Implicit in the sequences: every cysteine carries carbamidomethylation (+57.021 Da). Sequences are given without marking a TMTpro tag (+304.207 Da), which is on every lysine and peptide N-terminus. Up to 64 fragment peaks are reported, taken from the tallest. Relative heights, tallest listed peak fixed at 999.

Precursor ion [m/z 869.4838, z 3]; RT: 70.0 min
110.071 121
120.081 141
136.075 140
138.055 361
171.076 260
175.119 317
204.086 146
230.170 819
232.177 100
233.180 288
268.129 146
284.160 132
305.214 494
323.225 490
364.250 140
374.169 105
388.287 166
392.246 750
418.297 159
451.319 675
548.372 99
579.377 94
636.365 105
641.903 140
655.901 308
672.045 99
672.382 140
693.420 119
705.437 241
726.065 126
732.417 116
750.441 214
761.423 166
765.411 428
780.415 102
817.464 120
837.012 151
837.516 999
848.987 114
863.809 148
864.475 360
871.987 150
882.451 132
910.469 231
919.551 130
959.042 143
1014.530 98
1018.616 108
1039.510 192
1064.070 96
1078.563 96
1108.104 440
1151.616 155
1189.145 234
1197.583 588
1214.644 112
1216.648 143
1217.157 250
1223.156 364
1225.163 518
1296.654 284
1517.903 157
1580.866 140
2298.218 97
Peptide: unidentified

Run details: The sample material stems from Homo sapiens. The digesting enzyme was trypsin. Peptides were fragmented with HCD and the spectra were recorded on Orbitrap Exploris 480.